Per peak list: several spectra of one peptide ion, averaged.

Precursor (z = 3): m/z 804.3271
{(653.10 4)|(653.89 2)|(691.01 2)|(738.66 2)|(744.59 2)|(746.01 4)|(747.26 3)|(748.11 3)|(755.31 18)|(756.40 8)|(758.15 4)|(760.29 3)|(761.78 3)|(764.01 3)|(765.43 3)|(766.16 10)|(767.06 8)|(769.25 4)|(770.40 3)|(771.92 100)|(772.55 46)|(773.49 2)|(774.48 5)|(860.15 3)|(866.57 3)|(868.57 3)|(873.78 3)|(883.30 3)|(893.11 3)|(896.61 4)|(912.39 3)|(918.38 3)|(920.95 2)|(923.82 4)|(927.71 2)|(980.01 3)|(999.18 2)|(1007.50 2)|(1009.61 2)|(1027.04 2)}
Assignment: C[Carbamidomethyl]TSEEEKC[Pyro-carbamidomethyl]VT[Phospho]DIDDVYEKK
Reliability: leaning
Alternatives: C[Carbamidomethyl]TS[Phospho]EEEKC[Pyro-carbamidomethyl]VTDIDDVYEKK - doubtful
Assigned peaks for the first candidate: prec-H3PO4+++ 771.92, y8 1009.61

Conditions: Derived from Plasmodium falciparum. Fragmentation = CID. Fragments were measured at unit resolution, so match them within 0.5 m/z.